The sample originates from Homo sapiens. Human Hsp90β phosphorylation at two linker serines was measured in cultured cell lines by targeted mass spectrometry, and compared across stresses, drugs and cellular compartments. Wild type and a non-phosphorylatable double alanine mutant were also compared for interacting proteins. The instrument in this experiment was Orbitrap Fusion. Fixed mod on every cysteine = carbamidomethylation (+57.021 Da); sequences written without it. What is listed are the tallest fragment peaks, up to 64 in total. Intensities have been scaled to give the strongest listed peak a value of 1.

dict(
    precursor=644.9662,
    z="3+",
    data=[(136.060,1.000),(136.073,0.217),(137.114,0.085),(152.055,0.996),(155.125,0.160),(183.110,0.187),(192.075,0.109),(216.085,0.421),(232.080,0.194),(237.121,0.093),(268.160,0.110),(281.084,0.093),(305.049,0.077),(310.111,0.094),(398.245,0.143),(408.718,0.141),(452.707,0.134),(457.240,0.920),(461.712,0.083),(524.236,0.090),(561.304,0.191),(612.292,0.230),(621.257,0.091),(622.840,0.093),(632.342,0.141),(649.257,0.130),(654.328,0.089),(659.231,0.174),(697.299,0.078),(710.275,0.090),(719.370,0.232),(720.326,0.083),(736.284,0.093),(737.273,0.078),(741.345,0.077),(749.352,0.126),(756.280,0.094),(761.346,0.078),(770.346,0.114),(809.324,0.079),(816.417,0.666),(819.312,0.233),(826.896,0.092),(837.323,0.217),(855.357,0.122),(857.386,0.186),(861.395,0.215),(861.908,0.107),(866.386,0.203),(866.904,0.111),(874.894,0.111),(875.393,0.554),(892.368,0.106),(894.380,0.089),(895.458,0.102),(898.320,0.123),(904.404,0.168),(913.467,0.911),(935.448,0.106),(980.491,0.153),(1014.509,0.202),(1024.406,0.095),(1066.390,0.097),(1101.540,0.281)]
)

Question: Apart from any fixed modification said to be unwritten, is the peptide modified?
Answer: Yes, the peptide has phosphorylation on S2 and a heavy SILAC label on K18.

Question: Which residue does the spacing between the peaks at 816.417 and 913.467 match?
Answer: The interval measures 97.050 and matches proline (P), residue mass 97.053.

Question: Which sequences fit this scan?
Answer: LS[+79.9663]LEGDHSTPPSAYGSVK[+8.0142]
Match probability: 0.98

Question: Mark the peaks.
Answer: 457.24 (y9++); 913.47 (y9); 816.42 (y8); 1101.54 (y11); 719.37 (y7); 612.29 (prec-H3PO4+++); 136.07 (imm(Y)); 861.40 (y17-H3PO4++); 1014.51 (y10); 561.30 (y5); 183.11 (b2-H3PO4); 155.13 (y1); 398.25 (y4); 408.72 (y8++); 632.34 (y6); 770.35 (y15++); 861.91 (y17-H3PO4++ isotope); 895.46 (y9-H2O); 310.11 (int(GDH)); 281.08 (b2); 826.90 (y16++); 137.11 (y1-H2O); 461.71 (b9-H3PO4++); 761.35 (y15-H2O++); 697.30 (y14-NH3++)

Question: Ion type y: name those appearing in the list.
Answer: y1, y4, y5, y6, y7, y8, y9, y10, y11, y15 and y16.

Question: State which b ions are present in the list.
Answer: b2.

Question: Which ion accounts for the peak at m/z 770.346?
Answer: The ion y15++ gives the peak at m/z 770.346; it corresponds to the last 15 residues (EGDHSTPPSAYGSVK), charge 2+.

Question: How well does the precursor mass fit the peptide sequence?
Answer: With a calculated m/z of 644.9659, the error comes to +0.5 ppm.